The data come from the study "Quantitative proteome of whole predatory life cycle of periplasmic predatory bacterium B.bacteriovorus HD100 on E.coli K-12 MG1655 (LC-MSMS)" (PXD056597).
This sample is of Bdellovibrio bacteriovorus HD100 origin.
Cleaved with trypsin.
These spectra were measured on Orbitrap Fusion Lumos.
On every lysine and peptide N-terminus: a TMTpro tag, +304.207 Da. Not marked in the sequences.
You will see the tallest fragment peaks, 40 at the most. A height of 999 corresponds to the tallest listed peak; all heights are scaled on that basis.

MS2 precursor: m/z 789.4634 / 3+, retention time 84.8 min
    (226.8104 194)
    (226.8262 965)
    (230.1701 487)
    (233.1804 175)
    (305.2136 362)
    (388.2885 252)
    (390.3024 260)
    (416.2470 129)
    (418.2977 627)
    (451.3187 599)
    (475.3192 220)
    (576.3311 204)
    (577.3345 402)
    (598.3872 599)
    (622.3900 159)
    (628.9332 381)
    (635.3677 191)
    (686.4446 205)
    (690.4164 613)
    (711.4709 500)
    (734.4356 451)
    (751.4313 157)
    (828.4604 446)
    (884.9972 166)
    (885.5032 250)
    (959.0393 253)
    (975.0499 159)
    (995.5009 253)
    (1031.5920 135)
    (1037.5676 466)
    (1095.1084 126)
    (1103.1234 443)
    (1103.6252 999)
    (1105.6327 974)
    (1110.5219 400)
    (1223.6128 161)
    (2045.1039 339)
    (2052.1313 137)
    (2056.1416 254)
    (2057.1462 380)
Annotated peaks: 305.2136 is intact tag; 390.3024 is a1+; 418.2977 is b1+; 451.3187 is y1+; 475.3192 is b2+; 598.3872 is y2+; 622.3900 is b3+; 628.9332 is y5++; 686.4446 is y6++; 711.4709 is y3+; 751.4313 is b4+; 828.4604 is b9++; 884.9972 is b10++; 885.5032 is b10++ isotope; 975.0499 is y11++; 995.5009 is b6+; 1110.5219 is b7+; 1223.6128 is b8+
Candidate sequences:
1) LGFEEDDLKLFK (0.99)
Modifications: only the fixed ones
Elemental formula: C92[13C]21H179N17[15N]6O30
Theoretical neutral mass: 2365.3715 Da
Precursor mass error: -1.3 ppm
Explained intensity: 41%
Protein match: Type IV pilus biogenesis protein PilB (pilB, Q6MMW4)
Neutral mass: 2365.368 Da
Order not fixed by the main ion series: E5-D6